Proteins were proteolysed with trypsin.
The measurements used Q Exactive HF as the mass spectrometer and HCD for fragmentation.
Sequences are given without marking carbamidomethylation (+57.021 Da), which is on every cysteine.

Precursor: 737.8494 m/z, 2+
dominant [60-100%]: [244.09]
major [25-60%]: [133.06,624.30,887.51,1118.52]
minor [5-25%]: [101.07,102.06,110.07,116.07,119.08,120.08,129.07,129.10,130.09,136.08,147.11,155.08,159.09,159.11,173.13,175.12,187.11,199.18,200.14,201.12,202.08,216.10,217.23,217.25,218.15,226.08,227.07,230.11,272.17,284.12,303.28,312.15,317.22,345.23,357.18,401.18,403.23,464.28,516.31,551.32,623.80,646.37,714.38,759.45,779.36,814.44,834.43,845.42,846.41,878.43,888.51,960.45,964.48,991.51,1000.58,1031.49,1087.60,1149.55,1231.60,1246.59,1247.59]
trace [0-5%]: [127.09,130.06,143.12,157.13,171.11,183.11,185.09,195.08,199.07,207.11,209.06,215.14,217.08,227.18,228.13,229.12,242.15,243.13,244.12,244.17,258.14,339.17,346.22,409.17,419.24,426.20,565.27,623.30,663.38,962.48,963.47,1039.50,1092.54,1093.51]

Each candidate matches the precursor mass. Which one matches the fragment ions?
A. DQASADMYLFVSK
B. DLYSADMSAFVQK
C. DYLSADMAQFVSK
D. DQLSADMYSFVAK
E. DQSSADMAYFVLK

Candidate D, DQLSADMYSFVAK.

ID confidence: almost certain, 99%
Annotation: 244.09 b2, 1118.52 y10, 120.08 imm. F, 129.10 y1-H2O, 227.07 b2-NH3, 1231.60 y11, 147.11 y1, 1031.49 y9, 136.08 imm. Y, 218.15 y2, 960.45 y8, 226.08 b2-H2O, 357.18 b3, 201.12 y2-NH3, 216.10 a2, 551.32 y5, 130.09 y1-NH3, 317.22 y3, 845.42 y7, 101.07 imm. Q, 714.38 y6, 200.14 y2-H2O, 464.28 y4, 339.17 b3-H2O, 426.20 b4-H2O